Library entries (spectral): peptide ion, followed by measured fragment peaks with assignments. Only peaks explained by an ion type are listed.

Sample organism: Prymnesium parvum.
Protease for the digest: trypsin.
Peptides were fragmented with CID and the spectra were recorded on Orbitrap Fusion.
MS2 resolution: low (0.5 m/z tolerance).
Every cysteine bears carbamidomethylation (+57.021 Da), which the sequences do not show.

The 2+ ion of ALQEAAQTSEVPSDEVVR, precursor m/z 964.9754
* 502.2 | 26 (y4)
* 801.5 | 999 (y7)
* 802.3 | 210 (y7 iso1)
* 813.5 | 68 (b8)
* 900.4 | 163 (y8 or b9)
* 956.2 | 139 (parent-H2O²⁺)
* 1029.5 | 110 (y9 or b10)
* 1111.7 | 53 (b11-NH3)
* 1116.5 | 87 (y10)
* 1128.6 | 524 (b11)
* 1129.5 | 130 (b11 iso1)
* 1197.6 | 42 (a12)
* 1217.6 | 71 (y11)
* 1225.7 | 26 (b12)
* 1345.6 | 40 (y12)
* 1346.4 | 22 (y12 iso1)
Match confidence: 99%

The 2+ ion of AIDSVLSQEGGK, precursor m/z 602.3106
* 185.2 | 37 (b2)
* 204.2 | 30 (y2)
* 261.2 | 112 (y3)
* 300.2 | 69 (b3)
* 369.2 | 36 (b4-H2O)
* 372.2 | 56 (y4-H2O)
* 387.2 | 65 (b4)
* 390.2 | 159 (y4)
* 458.3 | 77 (a5)
* 468.3 | 381 (b5-H2O)
* 486.3 | 392 (b5)
* 510.3 | 40 (y10²⁺)
* 518.2 | 149 (y5)
* 571.4 | 41 (a6)
* 581.3 | 159 (b6-H2O)
* 587.2 | 41 (y6-H2O)
* 588.2 | 19 (y6-H2O iso1)
* 593.2 | 406 (parent-H2O²⁺)
* 605.3 | 38 (y6)
* 668.4 | 32 (b7-H2O)
* 686.4 | 84 (b7)
* 700.3 | 26 (y7-H2O)
* 718.4 | 999 (y7)
* 796.5 | 26 (b8-H2O)
* 814.4 | 66 (b8)
* 817.5 | 92 (y8)
* 904.5 | 95 (y9)
* 943.5 | 74 (b9)
* 1000.5 | 48 (b10)
* 1019.6 | 275 (y10)
* 1057.5 | 21 (b11)
Match confidence: 99%

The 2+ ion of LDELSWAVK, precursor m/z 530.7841
* 201.2 | 125 (a2)
* 229.2 | 610 (b2)
* 246.2 | 140 (y2)
* 317.2 | 179 (y3)
* 330.2 | 34 (a3)
* 358.2 | 334 (b3)
* 359.2 | 59 (b3 iso1)
* 453.3 | 59 (b4-H2O)
* 471.3 | 336 (b4)
* 472.3 | 73 (b4 iso1)
* 503.3 | 312 (y4)
* 521.7 | 609 (parent-H2O²⁺)
* 558.2 | 136 (b5)
* 590.4 | 777 (y5)
* 591.3 | 206 (y5 iso1)
* 703.4 | 364 (y6)
* 704.5 | 188 (y6 iso1)
* 744.5 | 214 (b6)
* 815.3 | 78 (b7)
* 832.5 | 999 (y7)
* 914.5 | 403 (b8)
* 947.5 | 228 (y8)
* 948.5 | 87 (y8 iso1)
Match confidence: 99%

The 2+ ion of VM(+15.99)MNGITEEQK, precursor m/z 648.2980
* 230.1 | 132 (b2-NH3)
* 247.1 | 323 (b2)
* 258.1 | 40 (y2-NH3)
* 275.1 | 85 (y2)
* 378.1 | 150 (b3)
* 386.2 | 159 (y3-H2O)
* 404.3 | 130 (y3)
* 475.2 | 33 (b4-NH3)
* 492.2 | 125 (b4)
* 493.2 | 33 (b4 iso1)
* 532.2 | 49 (b5-NH3)
* 533.2 | 191 (y4)
* 534.3 | 44 (y4 iso1)
* 549.3 | 73 (b5)
* 598.7 | 146 (y10²⁺)
* 634.3 | 630 (y5)
* 635.3 | 150 (y5 iso1)
* 639.3 | 434 (parent-H2O²⁺)
* 662.3 | 167 (b6)
* 745.3 | 40 (b7-H2O)
* 747.4 | 131 (y6)
* 804.4 | 318 (y7)
* 805.4 | 70 (y7 iso1)
* 875.4 | 45 (b8-NH3)
* 876.3 | 29 (b8-NH3 iso1)
* 892.3 | 48 (b8)
* 918.5 | 343 (y8)
* 919.5 | 198 (y8 iso1)
* 1004.5 | 45 (b9-NH3)
* 1021.5 | 82 (b9)
* 1049.5 | 999 (y9)
* 1050.4 | 492 (y9 iso1)
* 1149.6 | 107 (b10)
* 1150.4 | 32 (b10 iso1)
Match confidence: 99%